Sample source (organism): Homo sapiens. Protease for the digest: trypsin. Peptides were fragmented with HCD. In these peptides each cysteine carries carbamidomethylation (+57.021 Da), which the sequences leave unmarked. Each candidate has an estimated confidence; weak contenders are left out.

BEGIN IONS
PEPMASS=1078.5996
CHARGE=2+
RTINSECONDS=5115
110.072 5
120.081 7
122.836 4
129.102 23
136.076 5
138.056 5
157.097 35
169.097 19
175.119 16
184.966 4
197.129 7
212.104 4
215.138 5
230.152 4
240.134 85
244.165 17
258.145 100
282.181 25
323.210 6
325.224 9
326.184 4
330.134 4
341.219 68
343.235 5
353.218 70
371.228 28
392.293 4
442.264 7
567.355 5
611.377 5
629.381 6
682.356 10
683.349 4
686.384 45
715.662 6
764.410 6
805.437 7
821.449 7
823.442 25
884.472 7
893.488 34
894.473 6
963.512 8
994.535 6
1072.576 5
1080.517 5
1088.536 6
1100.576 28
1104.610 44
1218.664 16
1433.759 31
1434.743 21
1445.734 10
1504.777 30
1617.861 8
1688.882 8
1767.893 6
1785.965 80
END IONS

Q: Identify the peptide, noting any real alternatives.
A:
- (+43.01)-ITIPALASQNPAIHPFTPPK - 99%

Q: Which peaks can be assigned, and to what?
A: 244.17 y2, 341.22 y3, 442.26 y4, 686.38 y6, 823.44 y7, 1104.61 y10, 1218.66 y11, 1433.76 y13, 1504.78 y14, 1617.86 y15, 1688.88 y16, 1785.97 y17, 893.49 y17²⁺, 157.10 b1, 258.15 b2, 371.23 b3, 323.21 y3-H2O, 805.44 y7-H2O, 884.47 y17-H2O²⁺, 240.13 b2-H2O, 353.22 b3-H2O, 129.10 a1, 230.15 a2, 343.24 a3, 169.10 int(PA), 197.13 int(TI-H2O), 212.10 int(NP), 215.14 int(TI), 282.18 int(IPA), 110.07 imm(H), 120.08 imm(F)